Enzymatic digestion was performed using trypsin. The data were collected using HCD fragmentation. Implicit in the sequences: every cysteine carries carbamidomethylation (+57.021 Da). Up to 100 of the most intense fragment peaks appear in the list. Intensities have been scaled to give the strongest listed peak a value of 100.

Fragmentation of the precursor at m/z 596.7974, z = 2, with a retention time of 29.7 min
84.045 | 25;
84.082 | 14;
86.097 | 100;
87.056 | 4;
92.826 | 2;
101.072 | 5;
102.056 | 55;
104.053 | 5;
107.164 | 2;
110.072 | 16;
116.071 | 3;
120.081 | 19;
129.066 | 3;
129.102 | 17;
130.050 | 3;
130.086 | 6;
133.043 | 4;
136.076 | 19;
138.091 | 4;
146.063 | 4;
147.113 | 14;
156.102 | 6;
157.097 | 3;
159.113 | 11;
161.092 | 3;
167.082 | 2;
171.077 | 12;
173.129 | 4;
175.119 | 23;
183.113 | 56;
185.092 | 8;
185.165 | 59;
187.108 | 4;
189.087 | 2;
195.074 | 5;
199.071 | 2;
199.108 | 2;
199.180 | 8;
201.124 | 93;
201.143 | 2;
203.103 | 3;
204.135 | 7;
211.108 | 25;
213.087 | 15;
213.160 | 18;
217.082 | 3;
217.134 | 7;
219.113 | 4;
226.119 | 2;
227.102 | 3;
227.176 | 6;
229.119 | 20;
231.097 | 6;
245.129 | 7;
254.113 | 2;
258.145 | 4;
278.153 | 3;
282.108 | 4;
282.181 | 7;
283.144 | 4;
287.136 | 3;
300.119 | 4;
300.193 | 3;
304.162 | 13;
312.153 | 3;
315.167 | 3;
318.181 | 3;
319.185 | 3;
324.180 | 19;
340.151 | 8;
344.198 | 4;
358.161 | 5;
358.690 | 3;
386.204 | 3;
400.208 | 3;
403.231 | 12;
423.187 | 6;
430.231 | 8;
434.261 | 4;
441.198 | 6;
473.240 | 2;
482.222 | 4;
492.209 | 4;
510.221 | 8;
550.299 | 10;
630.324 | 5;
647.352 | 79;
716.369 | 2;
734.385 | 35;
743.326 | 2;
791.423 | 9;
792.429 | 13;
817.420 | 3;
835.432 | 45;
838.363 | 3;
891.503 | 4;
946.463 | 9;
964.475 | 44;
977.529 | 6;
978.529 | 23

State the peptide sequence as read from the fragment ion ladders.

A precursor at m/z 596.7974 with charge 2+ means a neutral mass of 1191.580 Da.

y series, C-terminal end first, starting from the mass of water plus a proton (19.018):
y1 175.119: +156.101 = R
y2 304.162: +129.043 = E
y3 403.231: +99.069 = V
y4 550.299: +147.068 = F
y5 647.352: +97.053 = P
y6 734.385: +87.033 = S
y7 835.432: +101.047 = T
y8 964.475: +129.043 = E
The whole peptide (MH+) lies 228.11 above the last y ion, matching tentatively D + L/I, or E + V, or M + P, order unknown

b ladder from the N-terminus, baseline proton = 1.007:
b2 229.119: +228.112 = tentatively D + L/I, or E + V, or M + P, order unknown
b3 358.161: +129.042 = E

From these steps alone: (228.112 Da)ETSPFVER.

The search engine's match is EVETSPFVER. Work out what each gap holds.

228.112: EV, 228.111 by calculation
The peptide's calculated mass is 1191.577 Da.

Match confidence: 0.99
Peak assignments:
84.045	imm(E-H2O)
102.056	a1
120.081	imm(F)
157.097	SP-CO internal
161.092	TS-CO internal
167.082	SP-H2O internal
171.077	TS-H2O internal
175.119	y1
185.092	SP internal
189.087	TS internal
201.124	a2
203.103	ET-CO internal
211.108	b2-H2O
213.087	ET-H2O internal
217.134	PF-CO internal
229.119	b2
231.097	ET internal
245.129	PF internal
287.136	y2-NH3
304.162	y2
324.180	y5^2
340.151	b3-H2O
344.198	PFV internal
358.161	b3
358.690	y6-H2O^2
386.204	y3-NH3
403.231	y3
441.198	b4-H2O
473.240	PFVE internal
550.299	y4
630.324	y5-NH3
647.352	y5
716.369	y6-H2O
734.385	y6
817.420	y7-H2O
835.432	y7
946.463	y8-H2O
964.475	y8